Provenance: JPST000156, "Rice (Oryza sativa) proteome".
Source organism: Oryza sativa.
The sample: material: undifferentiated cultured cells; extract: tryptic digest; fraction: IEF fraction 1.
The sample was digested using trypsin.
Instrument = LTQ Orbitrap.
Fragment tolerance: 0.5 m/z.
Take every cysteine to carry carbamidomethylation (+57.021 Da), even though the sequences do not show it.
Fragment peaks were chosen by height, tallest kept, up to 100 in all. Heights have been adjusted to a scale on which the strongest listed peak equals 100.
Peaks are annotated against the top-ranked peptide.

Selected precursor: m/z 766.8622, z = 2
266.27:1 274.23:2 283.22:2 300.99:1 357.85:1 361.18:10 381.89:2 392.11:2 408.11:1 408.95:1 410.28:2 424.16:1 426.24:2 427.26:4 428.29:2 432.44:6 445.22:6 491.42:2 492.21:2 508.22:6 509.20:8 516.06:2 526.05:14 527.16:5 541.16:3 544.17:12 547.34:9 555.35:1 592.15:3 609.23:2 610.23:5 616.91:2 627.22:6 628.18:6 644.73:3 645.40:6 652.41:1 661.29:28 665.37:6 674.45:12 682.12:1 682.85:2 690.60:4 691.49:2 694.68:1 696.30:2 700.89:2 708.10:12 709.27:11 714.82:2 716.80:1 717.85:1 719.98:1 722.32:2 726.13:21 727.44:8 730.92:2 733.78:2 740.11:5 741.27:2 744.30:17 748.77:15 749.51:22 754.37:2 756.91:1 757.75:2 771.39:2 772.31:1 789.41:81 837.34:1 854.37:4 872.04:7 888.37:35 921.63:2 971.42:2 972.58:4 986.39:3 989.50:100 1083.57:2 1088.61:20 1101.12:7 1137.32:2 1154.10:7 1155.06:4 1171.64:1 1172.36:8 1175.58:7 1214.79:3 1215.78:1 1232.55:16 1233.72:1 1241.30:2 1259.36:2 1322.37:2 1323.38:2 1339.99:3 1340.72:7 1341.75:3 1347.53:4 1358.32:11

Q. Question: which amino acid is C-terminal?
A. That is arginine (R).

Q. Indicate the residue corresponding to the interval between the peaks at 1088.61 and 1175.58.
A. The gap is 86.97, which matches serine (S), residue mass 87.03.

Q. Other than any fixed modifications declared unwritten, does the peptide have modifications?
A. Nope.

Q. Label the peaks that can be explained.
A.
y3	361.18
b5-H2O	427.26
b5	445.22
b6-H2O	526.05
b6	544.17
y5	547.34
b7-H2O	627.22
b7-NH3	628.18
y6	661.29
y13++	674.45
b8	744.30
y7	789.41
b9-H2O	854.37
y8	888.37
b10	986.39
y9	989.50
y10	1088.61
b12	1172.36
y11	1175.58
y12	1232.55
y12 isotope	1233.72
b13	1259.36
y13	1347.53

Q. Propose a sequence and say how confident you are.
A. NADGSVTVQNDASVR
Estimated confidence: 99%
Lower-ranked matches: none close

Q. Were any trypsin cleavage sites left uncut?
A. Zero missed sites.

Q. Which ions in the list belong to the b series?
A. b5, b6, b8, b10, b12 and b13.